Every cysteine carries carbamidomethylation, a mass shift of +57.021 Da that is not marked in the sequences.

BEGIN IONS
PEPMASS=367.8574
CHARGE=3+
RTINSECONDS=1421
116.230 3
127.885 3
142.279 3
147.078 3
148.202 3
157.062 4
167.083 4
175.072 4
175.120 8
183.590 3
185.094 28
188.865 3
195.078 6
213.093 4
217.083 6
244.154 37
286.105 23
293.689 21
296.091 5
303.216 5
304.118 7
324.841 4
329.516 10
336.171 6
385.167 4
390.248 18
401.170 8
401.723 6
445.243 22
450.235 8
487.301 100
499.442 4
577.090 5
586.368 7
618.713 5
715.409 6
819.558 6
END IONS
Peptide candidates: {"DPSSEVPSKR": "secure"}
Chemical formula: C45H76N14O18; Calculated monoisotopic mass: 1100.5462 Da; Cleavages seen: 9 of 9; From protein: Structural maintenance of chromosomes protein 5 (SMC5, Q8IY18); Taxon: Homo sapiens; Observed mass: 1100.550 Da; Order not fixed by the main ion series: none
Peak labels: 175.120: y1, 303.216: y2, 390.248: y3, 487.301: y4, 244.154: y4++, 586.368: y5, 293.689: y5++, 715.409: y6, 401.723: y7++, 445.243: y8++, 329.516: y9+++, 195.078: b2-H2O, 185.094: a2, 147.078: int. SS-CO, 157.062: int. SS-H2O, 175.072: int. SS, 217.083: int. SE, 286.105: int. SSE-H2O, 304.118: int. SSE, 401.170: int. PSSE

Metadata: The sample analysed here came from Homo sapiens. Proteolytic enzyme: trypsin. Fragmentation mode: HCD.